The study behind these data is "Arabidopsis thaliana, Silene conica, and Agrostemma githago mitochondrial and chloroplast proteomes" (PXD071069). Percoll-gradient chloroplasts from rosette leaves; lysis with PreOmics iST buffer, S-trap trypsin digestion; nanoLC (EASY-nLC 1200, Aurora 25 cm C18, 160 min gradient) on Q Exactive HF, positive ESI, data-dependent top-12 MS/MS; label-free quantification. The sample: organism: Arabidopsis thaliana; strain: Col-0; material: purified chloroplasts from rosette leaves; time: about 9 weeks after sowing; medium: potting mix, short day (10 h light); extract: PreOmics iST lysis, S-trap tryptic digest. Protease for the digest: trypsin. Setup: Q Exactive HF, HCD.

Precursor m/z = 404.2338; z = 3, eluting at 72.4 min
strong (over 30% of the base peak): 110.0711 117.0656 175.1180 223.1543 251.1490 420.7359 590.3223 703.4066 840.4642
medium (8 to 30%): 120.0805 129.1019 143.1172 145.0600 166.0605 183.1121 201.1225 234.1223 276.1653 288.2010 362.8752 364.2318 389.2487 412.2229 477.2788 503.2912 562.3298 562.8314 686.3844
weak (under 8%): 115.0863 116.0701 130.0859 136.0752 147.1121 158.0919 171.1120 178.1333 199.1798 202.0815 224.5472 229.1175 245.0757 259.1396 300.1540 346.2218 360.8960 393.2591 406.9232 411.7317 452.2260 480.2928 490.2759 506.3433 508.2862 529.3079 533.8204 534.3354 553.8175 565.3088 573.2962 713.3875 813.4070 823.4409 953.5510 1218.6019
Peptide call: SGLLHISNITR
Estimated confidence: 99%
Mods: none
Chemical formula: C52H91N17O16
Calculated mass: 1209.6830 Da
Error: -2.8 ppm
Explained intensity: 81%
Bonds covered: 10 of 10
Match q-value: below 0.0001
Measured neutral mass: 1209.680 Da
Order not shown by the fragments: none
Peaks accounted for:
m/z 175.1180: y1
m/z 276.1653: y2
m/z 389.2487: y3
m/z 503.2912: y4
m/z 590.3223: y5
m/z 703.4066: y6
m/z 840.4642: y7
m/z 420.7359: y7^2+
m/z 953.5510: y8
m/z 477.2788: y8^2+
m/z 533.8204: y9^2+
m/z 562.3298: y10^2+
m/z 145.0600: b2
m/z 508.2862: b5
m/z 158.0919: y1-NH3
m/z 259.1396: y2-NH3
m/z 573.2962: y5-NH3
m/z 686.3844: y6-NH3
m/z 823.4409: y7-NH3
m/z 412.2229: y7-NH3^2+
m/z 553.8175: y10-NH3^2+
m/z 490.2759: b5-H2O
m/z 117.0656: a2
m/z 480.2928: a5
m/z 143.1172: internal-GL-CO
m/z 171.1120: internal-GL
m/z 183.1121: internal-IS-H2O
m/z 201.1225: internal-IS
m/z 202.0815: internal-SN
m/z 223.1543: internal-LH-CO
m/z 251.1490: internal-LH
m/z 364.2318: internal-LLH
m/z 452.2260: internal-HISN
m/z 110.0711: imm H
m/z 562.8314: y10^2+ isotope